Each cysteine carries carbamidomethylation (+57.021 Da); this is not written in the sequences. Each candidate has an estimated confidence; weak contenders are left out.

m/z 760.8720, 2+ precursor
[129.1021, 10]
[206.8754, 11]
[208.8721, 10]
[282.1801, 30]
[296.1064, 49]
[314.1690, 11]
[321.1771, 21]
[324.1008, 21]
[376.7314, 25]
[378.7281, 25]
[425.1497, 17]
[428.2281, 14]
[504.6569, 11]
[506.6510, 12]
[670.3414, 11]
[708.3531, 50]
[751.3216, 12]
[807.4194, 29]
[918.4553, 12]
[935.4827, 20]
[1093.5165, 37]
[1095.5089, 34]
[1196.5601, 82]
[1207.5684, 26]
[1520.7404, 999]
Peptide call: FR[+10.0083]NPPGGDNLEER[+10.0083] (55%)
Neutral mass: 1519.729 Da
Interpreted peaks:
1520.7404 precursor
1093.5165 y10
1207.5684 b11
428.2281 b3
314.1690 y2
670.3414 y5

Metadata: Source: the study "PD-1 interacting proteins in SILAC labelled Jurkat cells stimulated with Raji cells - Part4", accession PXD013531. Species sampled: Homo sapiens. Experimental condition: strain: Jurkat T cells with heavy-labelled Raji B cells; material: PD-1-OST affinity-purified complexes from cell lysate; extract: Strep-Tactin affinity purification. Digested with trypsin. Instrument for these spectra: Orbitrap Fusion Lumos. Fragment peaks have been charge-reduced to 1+ wherever their charge could be determined.